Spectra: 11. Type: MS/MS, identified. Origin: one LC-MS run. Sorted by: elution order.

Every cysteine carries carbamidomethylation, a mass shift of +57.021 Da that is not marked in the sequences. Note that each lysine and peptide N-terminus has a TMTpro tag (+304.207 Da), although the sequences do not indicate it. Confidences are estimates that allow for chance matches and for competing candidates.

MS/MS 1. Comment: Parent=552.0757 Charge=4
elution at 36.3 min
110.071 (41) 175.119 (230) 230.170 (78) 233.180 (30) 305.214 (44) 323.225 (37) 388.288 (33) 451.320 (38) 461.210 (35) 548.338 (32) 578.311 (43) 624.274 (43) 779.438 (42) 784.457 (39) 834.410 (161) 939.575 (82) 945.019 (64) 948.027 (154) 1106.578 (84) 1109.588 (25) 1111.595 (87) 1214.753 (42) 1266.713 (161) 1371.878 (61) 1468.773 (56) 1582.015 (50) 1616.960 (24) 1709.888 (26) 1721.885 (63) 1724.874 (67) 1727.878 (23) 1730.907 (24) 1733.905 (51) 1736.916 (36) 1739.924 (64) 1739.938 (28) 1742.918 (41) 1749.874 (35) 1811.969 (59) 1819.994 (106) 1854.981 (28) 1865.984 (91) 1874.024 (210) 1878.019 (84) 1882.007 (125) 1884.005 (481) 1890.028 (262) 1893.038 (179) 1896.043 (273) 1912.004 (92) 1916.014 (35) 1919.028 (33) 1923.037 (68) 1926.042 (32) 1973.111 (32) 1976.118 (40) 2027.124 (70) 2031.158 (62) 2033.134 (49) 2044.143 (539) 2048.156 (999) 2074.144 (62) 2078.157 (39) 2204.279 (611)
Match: KSDKPLYGNDR (prob. 90%)
Error: +0.1 ppm
Marked peaks: 175.119 -> y1 | 834.410 -> y7 | 1266.713 -> y8 | 939.575 -> b3 | 2031.158 -> b10 | 1371.878 -> b4 | 1468.773 -> y10 | 1582.015 -> b6 | 305.214 -> whole tag | 624.274 -> y5 | 461.210 -> y4

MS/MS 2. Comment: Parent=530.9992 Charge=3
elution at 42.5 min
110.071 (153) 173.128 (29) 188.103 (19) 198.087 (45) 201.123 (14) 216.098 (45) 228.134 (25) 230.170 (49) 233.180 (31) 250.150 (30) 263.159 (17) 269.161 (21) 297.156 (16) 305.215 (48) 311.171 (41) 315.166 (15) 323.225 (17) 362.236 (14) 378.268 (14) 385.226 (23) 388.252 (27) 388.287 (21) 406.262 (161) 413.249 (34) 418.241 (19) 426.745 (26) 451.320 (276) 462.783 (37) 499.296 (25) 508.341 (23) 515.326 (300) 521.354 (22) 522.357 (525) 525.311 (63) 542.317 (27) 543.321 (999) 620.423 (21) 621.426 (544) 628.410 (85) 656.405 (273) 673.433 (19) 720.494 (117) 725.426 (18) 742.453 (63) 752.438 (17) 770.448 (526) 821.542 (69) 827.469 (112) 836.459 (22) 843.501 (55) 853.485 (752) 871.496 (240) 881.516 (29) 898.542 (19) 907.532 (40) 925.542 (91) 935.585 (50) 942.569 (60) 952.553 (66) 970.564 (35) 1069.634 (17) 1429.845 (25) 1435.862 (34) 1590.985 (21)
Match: THINTVVAK (prob. 99%)
Error: +0.5 ppm | Taxon: Rattus norvegicus
Marked peaks: 543.321 -> b2 | 853.485 -> b5-H2O | 621.426 -> y3 | 770.448 -> b4 | 522.357 -> y2 | 515.326 -> a2 | 451.320 -> y1 | 656.405 -> b3 | 871.496 -> b5 | 406.262 -> b1 | 110.071 -> imm. H | 720.494 -> y4 | 628.410 -> a3 | 821.542 -> y5 | 952.553 -> b6-H2O | 525.311 -> b2-H2O | 742.453 -> a4 | 942.569 -> a6 | 843.501 -> a5 | 935.585 -> y6 | 305.215 -> whole tag | 216.098 -> int NT | 198.087 -> int NT-H2O | 970.564 -> b6 | 173.128 -> int TV-CO | 228.134 -> int IN | 1590.985 -> p | 188.103 -> int NT-CO | 752.438 -> b4-H2O | 1069.634 -> b7 | 263.159 -> b2-H2O++ | 297.156 -> int NTV-H2O | 315.166 -> int NTV | 201.123 -> int TV | 378.268 -> a1

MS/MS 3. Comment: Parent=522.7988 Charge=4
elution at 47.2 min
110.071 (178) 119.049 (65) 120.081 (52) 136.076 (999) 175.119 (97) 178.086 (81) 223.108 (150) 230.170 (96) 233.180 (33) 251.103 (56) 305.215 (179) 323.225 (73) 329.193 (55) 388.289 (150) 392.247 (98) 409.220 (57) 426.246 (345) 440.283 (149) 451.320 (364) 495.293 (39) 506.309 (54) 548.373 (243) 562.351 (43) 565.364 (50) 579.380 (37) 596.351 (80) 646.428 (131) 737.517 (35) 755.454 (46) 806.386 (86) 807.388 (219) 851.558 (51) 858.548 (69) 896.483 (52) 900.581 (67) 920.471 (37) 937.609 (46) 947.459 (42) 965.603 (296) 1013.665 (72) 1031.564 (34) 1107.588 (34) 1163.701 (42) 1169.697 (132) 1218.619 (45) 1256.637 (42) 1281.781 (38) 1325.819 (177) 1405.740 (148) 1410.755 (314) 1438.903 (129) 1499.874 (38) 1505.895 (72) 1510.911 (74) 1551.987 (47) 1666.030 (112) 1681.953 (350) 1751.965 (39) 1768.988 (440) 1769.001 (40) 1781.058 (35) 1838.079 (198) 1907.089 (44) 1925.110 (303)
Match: YSGDNLIYKPPGR (prob. 90%)
Error: +0.0 ppm | Taxon: Rattus norvegicus
Marked peaks: 136.076 -> imm. Y | 426.246 -> y4 | 305.215 -> whole tag | 440.283 -> a1 | 175.119 -> y1 | 858.548 -> y5 | 409.220 -> y4-NH3 | 329.193 -> y3

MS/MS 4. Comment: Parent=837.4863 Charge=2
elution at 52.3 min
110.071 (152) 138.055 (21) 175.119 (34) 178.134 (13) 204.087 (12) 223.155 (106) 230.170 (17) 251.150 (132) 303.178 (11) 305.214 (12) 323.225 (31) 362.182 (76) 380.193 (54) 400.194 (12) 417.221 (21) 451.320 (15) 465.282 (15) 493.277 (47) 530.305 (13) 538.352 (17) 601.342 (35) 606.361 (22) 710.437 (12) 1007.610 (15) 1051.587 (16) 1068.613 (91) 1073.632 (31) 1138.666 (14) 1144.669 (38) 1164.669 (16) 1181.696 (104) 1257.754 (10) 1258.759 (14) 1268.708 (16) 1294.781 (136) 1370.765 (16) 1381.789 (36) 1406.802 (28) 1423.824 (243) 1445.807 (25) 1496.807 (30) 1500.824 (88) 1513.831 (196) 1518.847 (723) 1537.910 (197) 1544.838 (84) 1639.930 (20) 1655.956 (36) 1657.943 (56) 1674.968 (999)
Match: HLEIIYAINQR (prob. 90%)
Error: -0.3 ppm | Taxon: Rattus norvegicus
Marked peaks: 110.071 -> imm. H | 1144.669 -> b7 | 601.342 -> y5 | 175.119 -> y1 | 1073.632 -> b6 | 417.221 -> y3 | 1258.759 -> b8 iso1 | 530.305 -> y4 | 305.214 -> whole tag | 400.194 -> y3-NH3 | 303.178 -> y2 | 1257.754 -> b8

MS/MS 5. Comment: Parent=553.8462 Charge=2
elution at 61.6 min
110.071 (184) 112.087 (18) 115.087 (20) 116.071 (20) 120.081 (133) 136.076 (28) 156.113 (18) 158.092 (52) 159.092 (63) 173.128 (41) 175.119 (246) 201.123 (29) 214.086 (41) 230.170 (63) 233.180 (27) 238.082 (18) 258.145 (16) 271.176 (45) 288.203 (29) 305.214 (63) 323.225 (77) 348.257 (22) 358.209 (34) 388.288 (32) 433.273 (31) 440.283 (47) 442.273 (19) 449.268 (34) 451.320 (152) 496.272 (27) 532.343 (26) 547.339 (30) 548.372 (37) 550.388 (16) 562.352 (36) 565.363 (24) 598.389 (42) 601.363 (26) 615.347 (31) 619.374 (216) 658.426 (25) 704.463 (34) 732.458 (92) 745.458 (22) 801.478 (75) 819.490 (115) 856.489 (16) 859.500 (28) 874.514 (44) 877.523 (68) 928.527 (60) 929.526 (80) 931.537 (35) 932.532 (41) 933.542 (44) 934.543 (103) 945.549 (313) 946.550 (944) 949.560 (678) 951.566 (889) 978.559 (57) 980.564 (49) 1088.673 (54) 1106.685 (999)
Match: GSLGLSLR (prob. 99%)
Error: -0.1 ppm | Taxon: Rattus norvegicus
Marked peaks: 1106.685 -> p | 175.119 -> y1 | 619.374 -> b4 | 819.490 -> b6 | 732.458 -> b5 | 801.478 -> b6-H2O | 305.214 -> whole tag | 158.092 -> y1-NH3 | 271.176 -> y2-NH3 | 562.352 -> b3 | 358.209 -> y3-NH3 | 449.268 -> b2 | 704.463 -> a5 | 288.203 -> y2 | 601.363 -> b4-H2O | 658.426 -> y6 | 745.458 -> y7 | 112.087 -> imm. R-NH3

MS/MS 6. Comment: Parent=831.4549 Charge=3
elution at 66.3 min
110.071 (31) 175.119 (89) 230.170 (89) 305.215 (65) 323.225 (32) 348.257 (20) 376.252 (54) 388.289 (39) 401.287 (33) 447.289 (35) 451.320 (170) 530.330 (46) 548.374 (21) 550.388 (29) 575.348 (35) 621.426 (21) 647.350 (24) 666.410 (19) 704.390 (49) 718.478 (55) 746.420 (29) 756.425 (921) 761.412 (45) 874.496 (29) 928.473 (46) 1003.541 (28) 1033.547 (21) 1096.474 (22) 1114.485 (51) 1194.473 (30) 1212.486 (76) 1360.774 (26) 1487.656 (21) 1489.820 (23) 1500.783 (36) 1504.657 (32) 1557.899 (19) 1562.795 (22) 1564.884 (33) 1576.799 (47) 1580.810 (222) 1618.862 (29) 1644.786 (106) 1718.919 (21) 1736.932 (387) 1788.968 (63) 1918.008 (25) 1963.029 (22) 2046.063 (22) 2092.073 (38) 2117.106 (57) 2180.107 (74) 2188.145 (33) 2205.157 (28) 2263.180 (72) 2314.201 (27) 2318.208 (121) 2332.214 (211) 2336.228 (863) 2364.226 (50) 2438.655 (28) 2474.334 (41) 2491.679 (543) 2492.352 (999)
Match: AAQEGLEEKGDPEELLR (prob. 99%)
Error: +0.5 ppm
Marked peaks: 2492.352 -> p | 756.425 -> y6 | 1736.932 -> b11 | 175.119 -> y1 | 305.215 -> whole tag | 1788.968 -> y13 | 2117.106 -> y16 | 376.252 -> b1 | 704.390 -> b4 | 530.330 -> y4 | 928.473 -> y8 | 761.412 -> b5 | 2092.073 -> b14 | 447.289 -> b2 | 575.348 -> b3 | 2188.145 -> b15-NH3 | 401.287 -> y3 | 1564.884 -> b9 | 874.496 -> b6 | 1618.862 -> y11 | 1003.541 -> b7 | 2205.157 -> b15 | 1360.774 -> y9 | 1918.008 -> y14 | 1489.820 -> y10 | 1963.029 -> b13 | 2046.063 -> y15 | 1718.919 -> b11-H2O | 348.257 -> a1

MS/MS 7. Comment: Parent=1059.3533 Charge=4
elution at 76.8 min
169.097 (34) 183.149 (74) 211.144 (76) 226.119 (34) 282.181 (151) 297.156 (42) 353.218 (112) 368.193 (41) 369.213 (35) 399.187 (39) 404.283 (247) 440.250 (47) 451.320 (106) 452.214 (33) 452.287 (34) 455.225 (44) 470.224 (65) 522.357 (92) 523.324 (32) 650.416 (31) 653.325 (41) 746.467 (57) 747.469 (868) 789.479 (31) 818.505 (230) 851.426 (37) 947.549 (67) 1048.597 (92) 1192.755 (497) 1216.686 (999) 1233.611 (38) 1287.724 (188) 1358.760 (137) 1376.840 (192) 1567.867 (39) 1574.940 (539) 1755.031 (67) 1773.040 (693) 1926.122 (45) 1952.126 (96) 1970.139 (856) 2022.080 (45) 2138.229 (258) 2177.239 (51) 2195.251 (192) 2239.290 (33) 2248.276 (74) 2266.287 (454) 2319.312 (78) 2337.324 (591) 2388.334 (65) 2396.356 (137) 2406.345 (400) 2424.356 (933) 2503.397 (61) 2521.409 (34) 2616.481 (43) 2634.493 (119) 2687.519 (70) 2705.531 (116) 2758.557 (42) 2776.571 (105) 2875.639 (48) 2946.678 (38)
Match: VPATSKPSPTPTPTPAGAASPLAAVAAPATEAPQAK (prob. 90%)
Error: +0.2 ppm | Taxon: Rattus norvegicus
Marked peaks: 1216.686 -> y9 | 747.469 -> y4 | 1773.040 -> b12 | 1574.940 -> b10 | 1192.755 -> b6 | 404.283 -> b1 | 818.505 -> y5 | 1376.840 -> b8 | 1287.724 -> y10 | 282.181 -> int PLA | 1358.760 -> y11 | 353.218 -> int PLAA | 451.320 -> y1 | 1048.597 -> y7 | 522.357 -> y2 | 211.144 -> int PL | 183.149 -> int PL-CO | 947.549 -> y6 | 1755.031 -> b12-H2O | 470.224 -> int PATEA | 455.225 -> int PAGAAS | 297.156 -> int APQ | 368.193 -> int APQA | 399.187 -> int PATE | 369.213 -> int ASPL | 452.287 -> int PLAAV | 226.119 -> int PQ | 169.097 -> int PA | 523.324 -> int PLAAVA | 650.416 -> y3 | 789.479 -> int PATSK

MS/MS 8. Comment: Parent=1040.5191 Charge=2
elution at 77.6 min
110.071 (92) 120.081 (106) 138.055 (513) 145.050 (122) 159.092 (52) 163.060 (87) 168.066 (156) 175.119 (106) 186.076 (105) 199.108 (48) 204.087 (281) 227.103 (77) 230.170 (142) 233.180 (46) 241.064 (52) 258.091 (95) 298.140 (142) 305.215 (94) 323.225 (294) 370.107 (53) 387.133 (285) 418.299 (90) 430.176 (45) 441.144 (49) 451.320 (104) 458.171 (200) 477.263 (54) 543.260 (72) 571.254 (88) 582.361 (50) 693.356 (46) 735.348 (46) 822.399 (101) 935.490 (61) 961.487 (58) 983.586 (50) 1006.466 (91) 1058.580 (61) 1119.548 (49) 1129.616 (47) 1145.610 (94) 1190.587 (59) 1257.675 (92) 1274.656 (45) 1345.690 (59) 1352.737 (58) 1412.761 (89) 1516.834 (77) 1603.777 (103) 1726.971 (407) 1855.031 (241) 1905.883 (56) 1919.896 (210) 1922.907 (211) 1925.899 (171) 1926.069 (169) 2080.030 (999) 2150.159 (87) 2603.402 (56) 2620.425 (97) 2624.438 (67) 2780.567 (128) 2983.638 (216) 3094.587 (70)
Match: GDEEAEALACSANALVR (prob. 90%)
Error: +0.4 ppm | Taxon: Rattus norvegicus
Marked peaks: 2080.030 -> p | 175.119 -> y1 | 1603.777 -> y15 | 1145.610 -> y11 | 305.215 -> whole tag | 1006.466 -> b7 | 1345.690 -> y13 | 1190.587 -> b9 | 961.487 -> y9 | 477.263 -> b2 | 1119.548 -> b8 | 735.348 -> b4 | 1274.656 -> y12

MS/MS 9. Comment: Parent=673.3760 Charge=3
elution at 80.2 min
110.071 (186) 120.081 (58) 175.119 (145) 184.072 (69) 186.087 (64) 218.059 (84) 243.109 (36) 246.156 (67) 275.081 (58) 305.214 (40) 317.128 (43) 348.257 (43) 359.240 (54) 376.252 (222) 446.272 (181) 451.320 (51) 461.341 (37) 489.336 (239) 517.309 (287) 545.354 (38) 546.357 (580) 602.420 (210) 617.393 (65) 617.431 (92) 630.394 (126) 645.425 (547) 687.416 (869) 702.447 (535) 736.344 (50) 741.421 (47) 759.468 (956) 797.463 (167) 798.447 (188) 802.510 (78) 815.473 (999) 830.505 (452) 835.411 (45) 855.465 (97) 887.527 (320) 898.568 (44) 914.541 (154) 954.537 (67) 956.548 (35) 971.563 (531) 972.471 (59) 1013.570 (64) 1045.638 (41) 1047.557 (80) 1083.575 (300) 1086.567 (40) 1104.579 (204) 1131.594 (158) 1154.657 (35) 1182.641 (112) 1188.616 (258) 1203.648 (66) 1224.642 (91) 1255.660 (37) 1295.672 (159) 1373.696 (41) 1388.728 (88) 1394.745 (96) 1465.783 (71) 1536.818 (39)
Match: ALGVGGAGCGVQGLASLAR (prob. 99%)
Error: -0.1 ppm | Taxon: Rattus norvegicus
Marked peaks: 815.473 -> y8 | 759.468 -> b6 | 687.416 -> y7 | 546.357 -> b3 | 645.425 -> b4 | 702.447 -> b5 | 971.563 -> y10 | 830.505 -> b7 | 887.527 -> b8 | 517.309 -> y5 | 1188.616 -> y12 | 489.336 -> b2 | 376.252 -> b1 | 1104.579 -> b10 | 798.447 -> y8-NH3 | 446.272 -> y4 | 797.463 -> y8-H2O | 1131.594 -> y11 | 914.541 -> y9 | 175.119 -> y1 | 630.394 -> y6 | 617.431 -> a4 | 1388.728 -> b13 | 218.059 -> int GC | 1047.557 -> b9 | 802.510 -> a7 | 246.156 -> y2 | 954.537 -> y10-NH3 | 1203.648 -> b11 | 186.087 -> int QG | 275.081 -> int GCG | 359.240 -> y3 | 317.128 -> int CGV | 348.257 -> a1 | 1373.696 -> y15 | 305.214 -> whole tag | 1086.567 -> b10-H2O | 461.341 -> a2 | 243.109 -> int GGAG

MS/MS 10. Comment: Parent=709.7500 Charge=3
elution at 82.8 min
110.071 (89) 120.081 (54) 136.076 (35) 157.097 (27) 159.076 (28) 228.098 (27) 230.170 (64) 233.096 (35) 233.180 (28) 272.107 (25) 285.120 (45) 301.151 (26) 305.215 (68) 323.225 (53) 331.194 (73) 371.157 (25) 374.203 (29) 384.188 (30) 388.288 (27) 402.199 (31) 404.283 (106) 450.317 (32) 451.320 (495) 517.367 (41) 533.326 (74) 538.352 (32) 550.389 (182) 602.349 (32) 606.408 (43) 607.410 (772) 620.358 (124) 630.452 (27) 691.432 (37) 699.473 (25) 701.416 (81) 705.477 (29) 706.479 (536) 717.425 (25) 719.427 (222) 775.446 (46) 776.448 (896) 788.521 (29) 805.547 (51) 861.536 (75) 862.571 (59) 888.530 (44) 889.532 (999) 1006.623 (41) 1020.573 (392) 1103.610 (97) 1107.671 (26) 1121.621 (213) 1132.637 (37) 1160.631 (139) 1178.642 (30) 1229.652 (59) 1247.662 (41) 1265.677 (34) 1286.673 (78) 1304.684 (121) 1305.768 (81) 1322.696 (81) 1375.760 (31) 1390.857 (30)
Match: VESVGLMTGSGVVGVK (prob. 99%)
Error: +0.7 ppm | Taxon: Rattus norvegicus
Marked peaks: 889.532 -> b6 | 776.448 -> b5 | 607.410 -> y3 | 706.479 -> y4 | 451.320 -> y1 | 1020.573 -> b7 | 719.427 -> b4 | 1121.621 -> b8 | 550.389 -> y2 | 1160.631 -> b9-H2O | 620.358 -> b3 | 1304.684 -> b11-H2O | 404.283 -> b1 | 1103.610 -> b8-H2O | 1322.696 -> b11 | 701.416 -> b4-H2O | 861.536 -> a6 | 533.326 -> b2 | 305.215 -> whole tag | 862.571 -> y6 | 805.547 -> y5 | 1006.623 -> y8 | 1247.662 -> b10-H2O | 691.432 -> a4 | 233.096 -> int MT | 1265.677 -> b10 | 602.349 -> b3-H2O | 1178.642 -> b9 | 788.521 -> y5-NH3 | 159.076 -> int TG | 157.097 -> int VG | 301.151 -> int GSGV | 1107.671 -> y9

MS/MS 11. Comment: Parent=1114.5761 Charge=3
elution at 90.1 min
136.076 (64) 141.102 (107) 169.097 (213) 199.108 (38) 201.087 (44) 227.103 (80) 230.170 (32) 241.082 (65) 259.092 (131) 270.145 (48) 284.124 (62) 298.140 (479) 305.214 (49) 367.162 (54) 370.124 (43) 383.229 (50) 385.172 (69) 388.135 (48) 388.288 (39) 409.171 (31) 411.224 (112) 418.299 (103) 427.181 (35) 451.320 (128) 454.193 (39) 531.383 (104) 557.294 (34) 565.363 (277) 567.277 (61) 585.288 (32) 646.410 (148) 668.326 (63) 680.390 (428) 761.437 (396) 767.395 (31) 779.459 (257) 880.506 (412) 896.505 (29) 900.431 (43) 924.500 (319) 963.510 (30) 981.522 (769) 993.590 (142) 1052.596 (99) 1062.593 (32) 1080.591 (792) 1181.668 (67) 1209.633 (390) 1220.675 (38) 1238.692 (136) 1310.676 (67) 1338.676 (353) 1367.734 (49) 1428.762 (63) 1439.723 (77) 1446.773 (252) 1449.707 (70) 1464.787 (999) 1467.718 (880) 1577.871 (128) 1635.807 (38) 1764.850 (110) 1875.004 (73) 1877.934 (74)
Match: LIDDYGVEEEPAELPEGTSLTVDNK (prob. 99%)
Error: +0.2 ppm
Marked peaks: 1464.787 -> y11 | 1467.718 -> b10 | 1080.591 -> b7 | 981.522 -> b6 | 298.140 -> int EPA | 680.390 -> y3 | 880.506 -> y5 | 761.437 -> b4 | 1209.633 -> b8 | 1338.676 -> b9 | 924.500 -> b5 | 565.363 -> y2 | 779.459 -> y4 | 1446.773 -> y11-H2O | 169.097 -> int PA | 646.410 -> b3 | 993.590 -> y6 | 1238.692 -> y9 | 259.092 -> int EE | 451.320 -> y1 | 1577.871 -> y12 | 411.224 -> int PAEL | 1764.850 -> b13 | 141.102 -> int PA-CO | 531.383 -> b2 | 418.299 -> b1 | 1052.596 -> a7 | 227.103 -> int EP | 1439.723 -> a10 | 1877.934 -> b14 | 1875.004 -> y15 | 1449.707 -> b10-H2O | 385.172 -> int PEGT | 1310.676 -> a9 | 1181.668 -> y8 | 241.082 -> int EE-H2O | 136.076 -> imm. Y | 284.124 -> int PEG | 1367.734 -> y10 | 305.214 -> whole tag | 388.135 -> int EEE | 201.087 -> int AE | 370.124 -> int EEE-H2O | 1220.675 -> y9-H2O | 1635.807 -> b12 | 199.108 -> int EP-CO | 427.181 -> int EEPA | 585.288 -> int PEGTSL | 963.510 -> b6-H2O | 896.505 -> a5

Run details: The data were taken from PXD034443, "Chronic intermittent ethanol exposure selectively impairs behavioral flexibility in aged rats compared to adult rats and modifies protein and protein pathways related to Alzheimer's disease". Organism: Rattus norvegicus. Conditions of this sample: material: hippocampus; time: young adult (8 weeks old at start); tmt mix: ethanol gavage and water gavage rats; fraction: 12. The protease used was trypsin. Which instrument? Q Exactive HF.